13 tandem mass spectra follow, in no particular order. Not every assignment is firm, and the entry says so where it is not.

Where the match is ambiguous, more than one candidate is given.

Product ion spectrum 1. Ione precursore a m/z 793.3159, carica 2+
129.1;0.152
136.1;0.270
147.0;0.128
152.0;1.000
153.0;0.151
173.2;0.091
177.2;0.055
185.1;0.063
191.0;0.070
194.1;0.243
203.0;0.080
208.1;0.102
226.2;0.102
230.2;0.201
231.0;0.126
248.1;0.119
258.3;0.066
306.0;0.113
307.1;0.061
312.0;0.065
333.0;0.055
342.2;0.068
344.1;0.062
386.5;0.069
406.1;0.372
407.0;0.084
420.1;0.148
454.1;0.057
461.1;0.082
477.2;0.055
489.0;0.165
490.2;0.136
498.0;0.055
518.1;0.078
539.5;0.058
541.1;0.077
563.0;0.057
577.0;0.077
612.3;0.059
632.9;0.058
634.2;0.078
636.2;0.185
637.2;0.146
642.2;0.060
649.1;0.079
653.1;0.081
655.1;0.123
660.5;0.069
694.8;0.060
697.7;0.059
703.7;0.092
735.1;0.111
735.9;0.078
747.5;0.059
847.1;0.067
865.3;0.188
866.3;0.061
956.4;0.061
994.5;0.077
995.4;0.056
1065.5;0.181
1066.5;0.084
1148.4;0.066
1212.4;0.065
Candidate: QFM[Oxidation]AETQFS[Phospho]SGEK - 85% / QFM[Oxidation]AET[Phospho]QFSSGEK - 5%
Too few site-determining ions to place the modification firmly.
Fragment ions, taking the likeliest candidate: y1-H2O (129.1); y1 (147.0); a2 (248.1); y3 (333.0); b3-NH3 (406.1); b3-NH3 M+1 (407.0); y4 (420.1); b4-NH3 (477.2); y6-H3PO4 (636.2); y8-H3PO4 (865.3); y8-H3PO4 M+1 (866.3); y9-H3PO4 (994.5); y9-H3PO4 M+1 (995.4); y10-H3PO4 (1065.5); y10-H3PO4 M+1 (1066.5); b9-H2O (1148.4)

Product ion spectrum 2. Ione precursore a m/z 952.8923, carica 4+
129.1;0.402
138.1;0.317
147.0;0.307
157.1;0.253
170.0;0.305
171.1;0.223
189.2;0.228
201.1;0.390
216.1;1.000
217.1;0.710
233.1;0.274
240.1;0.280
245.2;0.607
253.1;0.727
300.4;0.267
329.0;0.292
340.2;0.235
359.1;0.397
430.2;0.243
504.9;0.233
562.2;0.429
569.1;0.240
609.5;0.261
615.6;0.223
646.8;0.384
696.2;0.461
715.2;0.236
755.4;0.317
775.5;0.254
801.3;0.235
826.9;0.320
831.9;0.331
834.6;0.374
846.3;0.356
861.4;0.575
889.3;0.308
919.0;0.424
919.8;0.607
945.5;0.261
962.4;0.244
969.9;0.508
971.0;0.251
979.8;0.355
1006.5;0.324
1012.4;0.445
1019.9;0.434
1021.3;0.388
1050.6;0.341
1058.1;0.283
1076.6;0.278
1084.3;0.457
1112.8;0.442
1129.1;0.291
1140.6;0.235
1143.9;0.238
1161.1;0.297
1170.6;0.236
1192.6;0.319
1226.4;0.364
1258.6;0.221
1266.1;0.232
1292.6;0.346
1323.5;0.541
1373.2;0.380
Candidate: none found

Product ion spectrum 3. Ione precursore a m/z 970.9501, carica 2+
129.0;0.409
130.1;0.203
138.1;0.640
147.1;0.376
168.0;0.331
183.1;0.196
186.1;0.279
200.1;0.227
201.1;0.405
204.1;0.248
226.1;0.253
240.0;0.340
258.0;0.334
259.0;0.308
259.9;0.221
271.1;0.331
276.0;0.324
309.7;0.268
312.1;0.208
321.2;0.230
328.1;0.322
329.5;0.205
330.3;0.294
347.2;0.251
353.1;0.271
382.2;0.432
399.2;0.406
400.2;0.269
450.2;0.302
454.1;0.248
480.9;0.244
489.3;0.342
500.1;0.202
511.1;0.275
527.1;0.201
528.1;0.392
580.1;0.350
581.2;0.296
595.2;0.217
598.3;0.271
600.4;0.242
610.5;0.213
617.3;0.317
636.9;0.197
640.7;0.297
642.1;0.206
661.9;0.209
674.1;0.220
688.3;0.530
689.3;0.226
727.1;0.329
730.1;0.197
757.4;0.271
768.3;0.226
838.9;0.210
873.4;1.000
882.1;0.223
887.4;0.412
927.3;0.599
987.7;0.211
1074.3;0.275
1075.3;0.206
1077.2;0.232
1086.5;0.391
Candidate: [Ammonia-loss]-QSAEEQAQAQAQAQAAAEK - 98%
Fragment ions: y1-H2O (129.0); y1 (147.1); y2 (276.0); y3 (347.2); b4 (399.2); y5 (489.3); a5 (500.1); b5-NH3 (511.1); b5 (528.1); y6 (617.3); y7 (688.3); y7 M+1 (689.3); b7 (727.1); y9 (887.4); y11 (1086.5)

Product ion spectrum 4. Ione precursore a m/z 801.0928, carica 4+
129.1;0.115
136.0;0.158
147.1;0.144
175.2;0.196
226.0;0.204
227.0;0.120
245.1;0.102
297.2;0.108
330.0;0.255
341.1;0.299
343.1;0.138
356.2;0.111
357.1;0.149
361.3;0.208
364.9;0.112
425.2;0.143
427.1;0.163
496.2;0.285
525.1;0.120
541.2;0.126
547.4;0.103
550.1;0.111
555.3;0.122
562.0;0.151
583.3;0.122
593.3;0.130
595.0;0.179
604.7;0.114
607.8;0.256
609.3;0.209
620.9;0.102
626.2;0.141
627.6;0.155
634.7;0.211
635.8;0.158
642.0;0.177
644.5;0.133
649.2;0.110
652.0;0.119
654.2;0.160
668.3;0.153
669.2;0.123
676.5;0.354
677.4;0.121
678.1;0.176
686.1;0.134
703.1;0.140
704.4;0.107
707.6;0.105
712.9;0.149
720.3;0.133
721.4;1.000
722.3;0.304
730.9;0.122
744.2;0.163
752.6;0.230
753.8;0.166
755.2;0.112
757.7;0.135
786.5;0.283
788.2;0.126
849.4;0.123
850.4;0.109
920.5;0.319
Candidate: EDSSGM[Oxidation]HHENQTYPPYS[Phospho]PQAQPQAIHR - 75%
Fragment ions: Y immonium (136.0); y1 (175.2); b2 (245.1); y3 (425.2); y4 (496.2); y6-NH3 (704.4); y6 (721.4); y6 M+1 (722.3); y7 (849.4); y8 (920.5)

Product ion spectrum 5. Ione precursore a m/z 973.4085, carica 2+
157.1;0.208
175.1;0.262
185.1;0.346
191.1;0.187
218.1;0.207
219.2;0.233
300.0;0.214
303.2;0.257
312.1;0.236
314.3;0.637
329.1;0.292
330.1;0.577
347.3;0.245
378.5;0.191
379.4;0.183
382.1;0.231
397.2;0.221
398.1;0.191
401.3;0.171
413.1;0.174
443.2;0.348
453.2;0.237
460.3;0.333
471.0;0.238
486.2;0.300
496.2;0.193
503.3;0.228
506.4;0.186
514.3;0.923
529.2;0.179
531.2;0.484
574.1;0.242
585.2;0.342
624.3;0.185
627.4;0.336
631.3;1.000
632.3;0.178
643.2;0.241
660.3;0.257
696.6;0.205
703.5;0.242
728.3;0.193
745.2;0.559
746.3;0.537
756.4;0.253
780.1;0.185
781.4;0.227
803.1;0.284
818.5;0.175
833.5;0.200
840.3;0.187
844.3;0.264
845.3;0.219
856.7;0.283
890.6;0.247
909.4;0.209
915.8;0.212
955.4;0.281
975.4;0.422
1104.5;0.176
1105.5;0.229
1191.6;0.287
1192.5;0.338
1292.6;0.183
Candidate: M[Oxidation]AGTM[Oxidation]ETSEMVNGAAEQR with an M+1 precursor - 99%
Fragment ions: y1-H2O (157.1); y1 (175.1); a2 (191.1); b2 (219.2); y2 (303.2); y4-NH3 (486.2); a5 (496.2); y4 (503.3); y5 (574.1); y6 (631.3); y6 M+1 (632.3); y7-NH3 (728.3); y7 (745.2); y8 (844.3); y9 (975.4); y10 (1104.5); y11 (1191.6); y12 (1292.6)

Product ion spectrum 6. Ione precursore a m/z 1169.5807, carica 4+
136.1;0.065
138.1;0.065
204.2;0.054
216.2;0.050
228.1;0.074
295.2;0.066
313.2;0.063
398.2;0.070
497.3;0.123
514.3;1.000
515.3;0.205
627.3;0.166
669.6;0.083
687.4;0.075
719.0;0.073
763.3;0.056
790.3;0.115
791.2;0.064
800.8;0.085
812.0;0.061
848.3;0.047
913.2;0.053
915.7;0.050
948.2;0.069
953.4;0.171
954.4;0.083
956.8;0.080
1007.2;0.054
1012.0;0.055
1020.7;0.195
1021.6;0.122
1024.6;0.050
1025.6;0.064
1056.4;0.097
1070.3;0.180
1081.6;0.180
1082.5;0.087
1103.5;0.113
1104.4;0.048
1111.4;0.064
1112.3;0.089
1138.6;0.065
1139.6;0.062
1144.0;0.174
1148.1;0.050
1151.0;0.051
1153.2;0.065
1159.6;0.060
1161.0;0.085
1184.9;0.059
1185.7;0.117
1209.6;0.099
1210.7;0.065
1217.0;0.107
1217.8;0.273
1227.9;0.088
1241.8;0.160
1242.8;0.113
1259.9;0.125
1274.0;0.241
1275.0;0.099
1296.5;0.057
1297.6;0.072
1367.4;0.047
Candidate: VQSAAPARPGPAPHVYPAGSQVM[Oxidation]M[Oxidation]IPSQISYSASQGAYYIPGQGR - 98%
Fragment ions: Y immonium (136.1); b2 (228.1); y5-NH3 (497.3); y5 (514.3); y5 M+1 (515.3); y6 (627.3); b14++ (669.6); b8-H2O (763.3); y7 (790.3); y7 M+1 (791.2); y8 (953.4); y8 M+1 (954.4); b20++ (956.8); b21++ (1020.7); y9 (1024.6); b22++ (1070.3); y10 (1081.6); y10 M+1 (1082.5); b12 (1103.5); b12 M+1 (1104.4); b23++ (1144.0); y11 (1209.6); y11 M+1 (1210.7); b24++ (1217.0); b37+++ or y35-H2O+++ (1241.8); b25++ (1274.0); y12 (1296.5)

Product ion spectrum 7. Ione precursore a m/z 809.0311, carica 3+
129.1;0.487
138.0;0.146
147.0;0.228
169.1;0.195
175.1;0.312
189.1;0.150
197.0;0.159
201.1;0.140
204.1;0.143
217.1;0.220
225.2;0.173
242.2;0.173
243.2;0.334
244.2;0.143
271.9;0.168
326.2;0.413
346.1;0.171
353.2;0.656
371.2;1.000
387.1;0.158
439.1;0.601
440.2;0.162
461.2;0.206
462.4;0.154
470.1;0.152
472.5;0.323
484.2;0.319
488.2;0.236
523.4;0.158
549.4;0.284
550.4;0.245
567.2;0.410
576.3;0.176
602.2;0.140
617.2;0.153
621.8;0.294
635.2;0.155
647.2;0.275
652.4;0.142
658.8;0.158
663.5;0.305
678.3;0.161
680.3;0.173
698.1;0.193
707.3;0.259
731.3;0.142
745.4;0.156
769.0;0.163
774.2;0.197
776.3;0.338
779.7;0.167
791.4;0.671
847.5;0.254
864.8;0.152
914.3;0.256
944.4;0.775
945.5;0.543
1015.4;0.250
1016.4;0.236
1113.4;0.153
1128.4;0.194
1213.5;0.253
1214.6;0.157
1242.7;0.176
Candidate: unknown

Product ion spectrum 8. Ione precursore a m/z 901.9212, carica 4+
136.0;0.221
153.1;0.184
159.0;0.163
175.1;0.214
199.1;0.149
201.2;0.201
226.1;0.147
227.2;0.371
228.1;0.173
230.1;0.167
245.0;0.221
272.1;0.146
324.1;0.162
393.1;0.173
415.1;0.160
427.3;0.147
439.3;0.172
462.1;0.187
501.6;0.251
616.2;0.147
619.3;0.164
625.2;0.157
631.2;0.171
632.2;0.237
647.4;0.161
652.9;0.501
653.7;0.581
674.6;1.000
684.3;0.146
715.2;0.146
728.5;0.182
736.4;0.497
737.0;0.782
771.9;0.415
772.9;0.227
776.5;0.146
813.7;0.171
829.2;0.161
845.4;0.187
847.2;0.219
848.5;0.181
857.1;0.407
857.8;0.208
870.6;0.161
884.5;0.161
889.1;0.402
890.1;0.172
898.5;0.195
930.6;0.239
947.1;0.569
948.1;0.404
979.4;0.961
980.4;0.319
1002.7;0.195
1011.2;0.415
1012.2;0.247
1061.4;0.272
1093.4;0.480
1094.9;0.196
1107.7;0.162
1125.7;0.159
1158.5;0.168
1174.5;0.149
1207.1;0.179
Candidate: no reliable match

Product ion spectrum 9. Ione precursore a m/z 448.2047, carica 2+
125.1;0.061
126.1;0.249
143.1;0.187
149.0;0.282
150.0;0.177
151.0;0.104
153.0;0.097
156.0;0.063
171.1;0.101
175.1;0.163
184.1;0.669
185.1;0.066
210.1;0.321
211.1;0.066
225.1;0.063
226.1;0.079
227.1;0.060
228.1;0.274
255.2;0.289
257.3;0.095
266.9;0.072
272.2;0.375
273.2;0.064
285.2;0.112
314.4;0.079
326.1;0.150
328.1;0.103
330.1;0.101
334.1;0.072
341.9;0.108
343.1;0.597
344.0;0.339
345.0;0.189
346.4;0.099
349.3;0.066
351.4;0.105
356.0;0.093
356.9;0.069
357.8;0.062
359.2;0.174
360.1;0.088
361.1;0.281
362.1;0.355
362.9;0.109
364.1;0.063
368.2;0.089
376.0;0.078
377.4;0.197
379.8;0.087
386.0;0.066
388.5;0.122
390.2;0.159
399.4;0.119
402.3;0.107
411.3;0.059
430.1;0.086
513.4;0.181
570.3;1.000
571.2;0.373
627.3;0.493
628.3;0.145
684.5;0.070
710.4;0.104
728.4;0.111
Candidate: S[Phospho]TGGK[Acetyl]APR - 85% / ST[Phospho]GGK[Acetyl]APR - 15%
Too few site-determining ions to place the modification firmly.
Fragment ions, taking the likeliest candidate: b2-H3PO4 (171.1); y1 (175.1); b3-H3PO4 or b5-H3PO4++ (228.1); y4++ (257.3); y2 (272.2); b4-H3PO4 (285.2); b3 or y3-NH3 (326.1); y3 (343.1); parent-H3PO4++ (399.4); y4 (513.4); y5 (570.3); y5 M+1 (571.2); y6 (627.3); y6 M+1 (628.3); y7-H2O (710.4); y7 (728.4)

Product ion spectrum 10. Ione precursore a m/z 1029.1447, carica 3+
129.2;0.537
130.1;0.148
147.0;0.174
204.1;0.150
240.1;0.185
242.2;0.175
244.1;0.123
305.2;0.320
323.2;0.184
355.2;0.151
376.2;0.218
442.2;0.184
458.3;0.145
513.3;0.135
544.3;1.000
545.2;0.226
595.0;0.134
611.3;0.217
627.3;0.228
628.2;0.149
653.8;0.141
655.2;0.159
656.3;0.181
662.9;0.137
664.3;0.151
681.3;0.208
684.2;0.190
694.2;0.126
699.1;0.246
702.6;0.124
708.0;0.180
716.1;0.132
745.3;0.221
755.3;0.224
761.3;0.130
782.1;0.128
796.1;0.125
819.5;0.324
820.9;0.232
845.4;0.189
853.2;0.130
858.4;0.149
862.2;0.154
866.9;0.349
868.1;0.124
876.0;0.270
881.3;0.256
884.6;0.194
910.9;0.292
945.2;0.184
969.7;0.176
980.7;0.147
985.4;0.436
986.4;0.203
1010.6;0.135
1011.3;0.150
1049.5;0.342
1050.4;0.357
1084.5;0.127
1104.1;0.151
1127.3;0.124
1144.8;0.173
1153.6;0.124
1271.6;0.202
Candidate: no peptide assigned

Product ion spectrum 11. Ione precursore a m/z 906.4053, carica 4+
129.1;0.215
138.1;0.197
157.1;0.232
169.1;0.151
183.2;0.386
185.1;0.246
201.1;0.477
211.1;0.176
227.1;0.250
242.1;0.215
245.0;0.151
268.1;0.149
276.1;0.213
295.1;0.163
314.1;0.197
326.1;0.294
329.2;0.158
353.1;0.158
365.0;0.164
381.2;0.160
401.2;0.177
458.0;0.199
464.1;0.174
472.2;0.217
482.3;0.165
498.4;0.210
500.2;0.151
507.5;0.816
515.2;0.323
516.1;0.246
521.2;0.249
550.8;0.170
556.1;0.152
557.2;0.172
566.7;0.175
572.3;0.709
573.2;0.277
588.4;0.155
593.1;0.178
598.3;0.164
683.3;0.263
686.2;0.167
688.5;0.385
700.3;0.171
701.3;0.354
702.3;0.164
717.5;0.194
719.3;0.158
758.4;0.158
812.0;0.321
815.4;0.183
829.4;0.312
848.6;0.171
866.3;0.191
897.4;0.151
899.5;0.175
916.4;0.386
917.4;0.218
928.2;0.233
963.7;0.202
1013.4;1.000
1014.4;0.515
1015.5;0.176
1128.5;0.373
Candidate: not identified

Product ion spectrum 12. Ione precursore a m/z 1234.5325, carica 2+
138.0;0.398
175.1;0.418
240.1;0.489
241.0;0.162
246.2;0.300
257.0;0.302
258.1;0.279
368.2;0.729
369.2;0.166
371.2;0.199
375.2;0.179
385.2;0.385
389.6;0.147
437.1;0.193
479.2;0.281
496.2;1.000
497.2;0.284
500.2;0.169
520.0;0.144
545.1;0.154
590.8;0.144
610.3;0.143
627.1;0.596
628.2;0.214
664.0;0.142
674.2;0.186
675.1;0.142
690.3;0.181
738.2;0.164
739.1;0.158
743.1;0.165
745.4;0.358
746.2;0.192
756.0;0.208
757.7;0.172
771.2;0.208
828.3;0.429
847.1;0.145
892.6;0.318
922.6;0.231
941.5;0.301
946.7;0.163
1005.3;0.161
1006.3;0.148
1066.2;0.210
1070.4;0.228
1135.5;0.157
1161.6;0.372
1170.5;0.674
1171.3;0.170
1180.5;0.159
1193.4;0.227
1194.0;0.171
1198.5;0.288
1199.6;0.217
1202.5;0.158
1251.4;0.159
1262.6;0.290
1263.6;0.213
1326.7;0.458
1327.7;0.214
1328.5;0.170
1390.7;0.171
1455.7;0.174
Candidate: [Gln->pyro-Glu]-QQQQMEQEKQELM[Oxidation]ASM[Oxidation]EEAR with an M+1 precursor - 98%
Fragment ions: y1 (175.1); b2 (240.1); y2 (246.2); b3 (368.2); b3 M+1 (369.2); y3 (375.2); b4-NH3 (479.2); b4 (496.2); b4 M+1 (497.2); b5-NH3 (610.3); b5 (627.1); b5 M+1 (628.2); y11++ (664.0); y6 or b6-H2O (738.2); y10-H2O (1180.5); y10 (1198.5); y10 M+1 (1199.6); y11 (1326.7); y11 M+1 (1327.7)

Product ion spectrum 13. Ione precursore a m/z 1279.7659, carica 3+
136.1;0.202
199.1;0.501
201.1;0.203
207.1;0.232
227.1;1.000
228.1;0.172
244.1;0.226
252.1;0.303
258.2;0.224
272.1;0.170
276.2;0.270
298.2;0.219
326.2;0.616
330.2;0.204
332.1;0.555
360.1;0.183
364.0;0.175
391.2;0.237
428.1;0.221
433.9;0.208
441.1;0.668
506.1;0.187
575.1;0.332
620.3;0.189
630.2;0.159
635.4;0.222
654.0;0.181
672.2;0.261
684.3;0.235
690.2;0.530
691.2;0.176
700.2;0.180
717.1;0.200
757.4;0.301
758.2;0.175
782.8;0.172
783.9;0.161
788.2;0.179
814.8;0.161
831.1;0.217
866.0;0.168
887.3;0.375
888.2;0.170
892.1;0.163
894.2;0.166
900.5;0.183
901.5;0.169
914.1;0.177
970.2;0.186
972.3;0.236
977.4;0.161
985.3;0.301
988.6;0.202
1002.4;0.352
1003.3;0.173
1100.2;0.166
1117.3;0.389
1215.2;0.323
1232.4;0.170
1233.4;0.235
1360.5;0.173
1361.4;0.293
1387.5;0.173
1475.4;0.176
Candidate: none found

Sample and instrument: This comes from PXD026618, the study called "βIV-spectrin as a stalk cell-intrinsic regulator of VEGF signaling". Organism of origin: Mus musculus. Cell lysates in-gel digested with trypsin or in-solution digested with sequential TiO2/Fe-NTA phosphopeptide enrichment (n=3 per group); nanoLC-ESI-MS/MS positive mode on Orbitrap Fusion Lumos; Mascot/Scaffold search, Progenesis label-free quantification. The mass spectrometer used for acquisition was Orbitrap Fusion Lumos. Fragment tolerance: 0.5 m/z.